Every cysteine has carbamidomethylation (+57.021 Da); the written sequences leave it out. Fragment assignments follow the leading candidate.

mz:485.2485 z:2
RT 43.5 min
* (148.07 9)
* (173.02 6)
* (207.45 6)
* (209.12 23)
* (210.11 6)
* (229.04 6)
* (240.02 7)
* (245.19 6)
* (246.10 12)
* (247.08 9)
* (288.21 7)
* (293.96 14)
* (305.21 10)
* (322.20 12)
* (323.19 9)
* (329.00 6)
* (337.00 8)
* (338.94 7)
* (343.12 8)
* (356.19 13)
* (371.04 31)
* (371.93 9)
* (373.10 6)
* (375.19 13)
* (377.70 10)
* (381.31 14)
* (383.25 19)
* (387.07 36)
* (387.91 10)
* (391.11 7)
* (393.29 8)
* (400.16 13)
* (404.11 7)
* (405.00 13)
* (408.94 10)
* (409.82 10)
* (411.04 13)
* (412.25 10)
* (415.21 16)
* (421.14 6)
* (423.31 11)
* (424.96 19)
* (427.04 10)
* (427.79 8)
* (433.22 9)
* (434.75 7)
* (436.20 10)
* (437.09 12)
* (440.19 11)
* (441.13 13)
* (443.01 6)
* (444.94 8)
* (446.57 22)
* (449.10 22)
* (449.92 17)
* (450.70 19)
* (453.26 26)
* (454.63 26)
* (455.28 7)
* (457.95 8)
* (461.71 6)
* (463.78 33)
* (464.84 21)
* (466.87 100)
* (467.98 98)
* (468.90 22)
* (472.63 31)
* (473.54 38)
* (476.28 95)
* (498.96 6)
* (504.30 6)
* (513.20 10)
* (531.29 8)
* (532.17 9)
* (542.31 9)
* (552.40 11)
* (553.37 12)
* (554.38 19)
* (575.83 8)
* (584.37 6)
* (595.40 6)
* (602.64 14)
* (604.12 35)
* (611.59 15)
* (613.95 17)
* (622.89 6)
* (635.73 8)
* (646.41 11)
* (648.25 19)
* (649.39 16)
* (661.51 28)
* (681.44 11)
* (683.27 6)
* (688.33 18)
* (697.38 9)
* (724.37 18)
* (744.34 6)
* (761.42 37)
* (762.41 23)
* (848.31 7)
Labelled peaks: 246.10 = y_2 +AR | 375.19 = y_3 +E | 648.25 = y_5 +CL | 761.42 = y_6 +L | 209.12 = b_2 +AH | 322.20 = b_3 +L | 595.40 = b_5 +CL | 724.37 = b_6 +E | 744.34 = y_6-NH3 | 476.28 = prec-H2O++ | 762.41 = y_6 isotope
Proposed peptides:
1. AHLCLEAR	fairly high, 95%
Modified residues: only the fixed ones | Molecular formula: C40H68N14O12S | Error: -3.9 ppm | Explained intensity: 17% | Cleavages seen: 4 of 7 | Protein match: Lysine-specific demethylase 5C (KDM5C, P41229) | Position in protein: 987-994 | Stretches of unproven order: A1-H2, C4-L5, A7-R8

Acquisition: Source species: Homo sapiens. Sample conditions: strain: CAL-51; material: cell lysate immunoprecipitate; health: breast carcinoma; treatment: control IgG; extract: SDS-PAGE gel band above 170 kDa. The proteins underwent trypsin digestion. Recorded on LTQ Orbitrap Elite. Expect fragment mass errors of up to 0.5 m/z.